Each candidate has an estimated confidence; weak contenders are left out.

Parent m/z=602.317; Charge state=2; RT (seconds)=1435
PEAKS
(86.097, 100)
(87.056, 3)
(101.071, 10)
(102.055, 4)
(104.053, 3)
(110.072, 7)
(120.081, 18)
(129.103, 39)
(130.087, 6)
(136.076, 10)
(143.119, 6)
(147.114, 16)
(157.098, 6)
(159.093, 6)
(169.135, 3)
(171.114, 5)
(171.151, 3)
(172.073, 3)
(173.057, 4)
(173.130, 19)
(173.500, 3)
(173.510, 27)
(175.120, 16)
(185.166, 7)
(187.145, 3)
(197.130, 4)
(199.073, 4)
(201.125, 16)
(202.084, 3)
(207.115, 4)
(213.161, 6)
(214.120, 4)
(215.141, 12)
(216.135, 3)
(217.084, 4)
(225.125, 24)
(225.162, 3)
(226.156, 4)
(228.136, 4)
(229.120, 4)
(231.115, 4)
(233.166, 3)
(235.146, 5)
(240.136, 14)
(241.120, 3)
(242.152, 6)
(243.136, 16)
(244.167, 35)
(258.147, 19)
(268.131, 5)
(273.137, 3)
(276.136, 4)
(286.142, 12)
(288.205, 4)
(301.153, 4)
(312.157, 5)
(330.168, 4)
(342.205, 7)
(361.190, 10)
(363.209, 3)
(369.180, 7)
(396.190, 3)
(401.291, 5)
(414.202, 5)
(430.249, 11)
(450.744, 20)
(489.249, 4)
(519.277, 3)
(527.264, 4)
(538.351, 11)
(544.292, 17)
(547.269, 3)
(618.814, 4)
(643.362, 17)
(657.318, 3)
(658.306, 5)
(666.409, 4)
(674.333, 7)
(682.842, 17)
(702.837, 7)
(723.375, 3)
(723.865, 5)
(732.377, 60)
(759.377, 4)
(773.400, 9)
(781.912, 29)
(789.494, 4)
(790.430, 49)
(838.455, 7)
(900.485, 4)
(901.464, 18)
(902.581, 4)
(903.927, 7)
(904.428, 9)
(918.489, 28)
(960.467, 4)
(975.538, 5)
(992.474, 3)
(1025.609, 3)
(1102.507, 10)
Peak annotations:
147.114  y1
244.167  y2
430.249  y3
544.292  y4
643.362  y5
790.430  y6
918.489  y7
173.057  b2
286.142  b3
414.202  b4
960.467  b8
129.103  y1-H2O
130.087  y1-NH3
226.156  y2-H2O
527.264  y4-NH3
773.400  y6-NH3
901.464  y7-NH3
268.131  b3-H2O
396.190  b4-H2O
258.147  a3
361.190  internal-FVN
489.249  internal-QFVN
547.269  internal-FVNW
86.097  L/I immonium
87.056  N immonium
101.071  Q immonium
120.081  F immonium
159.093  W immonium
Assignment: N[+0.9840]GIQFVNWPK
Assignment confidence: very high
Other possibilities: nothing close
Theoretical neutral mass: 1202.6084 Da; Intensity explained: 45%; From protein: Phosphatidylinositol-3-phosphatase SAC1 (SAC1, P32368); Location: 575-584; Taxon: Saccharomyces cerevisiae; Measured neutral mass: 1202.619 Da; Stretches of unproven order: N1-G2

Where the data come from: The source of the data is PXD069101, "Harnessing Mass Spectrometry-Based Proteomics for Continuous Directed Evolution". The specimen is from Saccharomyces cerevisiae. Conditions of this sample: method: nano C18 LC, Orbitrap Fusion DDA, label-free. Digestion of the proteins employed trypsin. Fragmented by HCD.